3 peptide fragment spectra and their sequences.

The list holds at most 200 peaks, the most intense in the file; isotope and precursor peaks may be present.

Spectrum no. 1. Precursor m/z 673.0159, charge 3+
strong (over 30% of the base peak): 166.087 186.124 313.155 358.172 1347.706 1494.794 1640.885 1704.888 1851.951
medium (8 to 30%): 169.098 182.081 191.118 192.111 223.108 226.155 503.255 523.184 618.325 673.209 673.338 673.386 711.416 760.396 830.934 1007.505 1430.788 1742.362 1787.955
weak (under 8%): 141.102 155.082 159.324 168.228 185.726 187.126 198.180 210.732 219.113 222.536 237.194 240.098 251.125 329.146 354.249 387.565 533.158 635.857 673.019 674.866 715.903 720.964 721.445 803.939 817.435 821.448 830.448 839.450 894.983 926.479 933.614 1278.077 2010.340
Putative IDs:
* GKGDPKKPRGKM[+15.9949]SSYAFF, 90%
Measured neutral mass: 2016.026 Da
Explained peaks:
  166.087 y1
  169.098 b2-NH3
  186.124 b2
  187.126 b2 isotope
  219.113 b5-H2O²⁺
  226.155 internal PK
  313.155 y2
  354.249 internal PKK
  358.172 b4
  673.019 p³⁺
  711.416 b7
  817.435 b15²⁺
  830.448 y14²⁺
  926.479 b17²⁺
  1640.885 b16-CH4SO
  1704.888 b16
  1787.955 b17-CH4SO
  1851.951 b17

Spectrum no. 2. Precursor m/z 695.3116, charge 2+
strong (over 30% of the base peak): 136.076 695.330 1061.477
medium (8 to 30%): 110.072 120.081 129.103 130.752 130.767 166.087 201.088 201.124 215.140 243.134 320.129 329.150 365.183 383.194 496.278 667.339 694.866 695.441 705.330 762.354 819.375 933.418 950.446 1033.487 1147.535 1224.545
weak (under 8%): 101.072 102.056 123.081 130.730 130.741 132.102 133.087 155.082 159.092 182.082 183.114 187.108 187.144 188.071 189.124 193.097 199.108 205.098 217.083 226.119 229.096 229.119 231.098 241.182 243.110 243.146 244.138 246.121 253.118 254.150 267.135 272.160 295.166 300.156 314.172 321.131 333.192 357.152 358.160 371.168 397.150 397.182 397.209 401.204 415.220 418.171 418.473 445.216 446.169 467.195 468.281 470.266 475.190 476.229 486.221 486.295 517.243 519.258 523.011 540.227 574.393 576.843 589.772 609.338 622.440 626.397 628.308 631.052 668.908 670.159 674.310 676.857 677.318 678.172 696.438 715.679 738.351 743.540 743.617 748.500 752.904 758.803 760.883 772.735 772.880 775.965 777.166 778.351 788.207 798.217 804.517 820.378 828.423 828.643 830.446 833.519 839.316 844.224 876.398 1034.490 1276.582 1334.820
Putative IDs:
* GRSSGPYGGGGQYF, 99%
Measured neutral mass: 1388.609 Da
Explained peaks:
  101.072 immonium Q
  120.081 immonium F
  136.076 immonium Y
  166.087 y1
  243.110 internal GGQ
  329.150 y2
  371.168 b4-NH3
  445.216 b5
  705.330 b7
  762.354 b8
  819.375 b9
  820.378 b9 isotope
  876.398 b10
  933.418 b11
  1033.487 a12
  1034.490 a12 isotope
  1061.477 b12
  1224.545 b13

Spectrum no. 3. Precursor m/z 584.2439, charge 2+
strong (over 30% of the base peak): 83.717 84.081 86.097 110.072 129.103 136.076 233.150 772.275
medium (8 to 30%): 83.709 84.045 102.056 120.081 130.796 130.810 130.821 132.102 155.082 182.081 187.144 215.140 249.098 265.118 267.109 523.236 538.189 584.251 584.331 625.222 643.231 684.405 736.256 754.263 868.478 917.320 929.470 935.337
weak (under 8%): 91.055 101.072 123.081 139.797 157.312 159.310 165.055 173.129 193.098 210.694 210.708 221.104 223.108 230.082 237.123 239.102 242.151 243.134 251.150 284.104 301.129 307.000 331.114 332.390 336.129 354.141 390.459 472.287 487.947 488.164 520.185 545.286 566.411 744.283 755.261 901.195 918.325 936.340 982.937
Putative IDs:
* EHSSDSEYTL, 99%
From protein: Zinc finger protein 428 (ZNF428, Q96B54); Measured neutral mass: 1166.473 Da
Explained peaks:
  84.045 immonium E-H2O
  86.097 immonium L/I
  102.056 a1
  110.072 immonium H
  132.102 y1
  136.076 immonium Y
  215.140 y2-H2O
  233.150 y2
  237.123 internal YT-CO
  249.098 b2-H2O
  265.118 internal YT
  267.109 b2
  336.129 b3-H2O
  354.141 b3
  538.189 b5-H2O
  625.222 b6-H2O
  643.231 b6
  744.283 a7
  754.263 b7-H2O
  755.261 b7-H2O isotope
  772.275 b7
  917.320 b8-H2O
  918.325 b8-H2O isotope
  935.337 b8
  936.340 b8 isotope

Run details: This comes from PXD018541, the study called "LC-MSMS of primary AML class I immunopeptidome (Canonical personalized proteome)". The biological material was derived from Homo sapiens. The study sought tumor-specific antigens for an anti-leukemia vaccine by deep profiling of MHC class I-presented peptides from primary acute myeloid leukemia samples of 19 patients. Immunopeptidomes were searched against personalized canonical proteomes derived from each patient's RNA sequencing. One patient sample was expanded as a xenograft tumor in immunodeficient mice. The samples were not digested with a protease. Spectrometer: Q Exactive HF.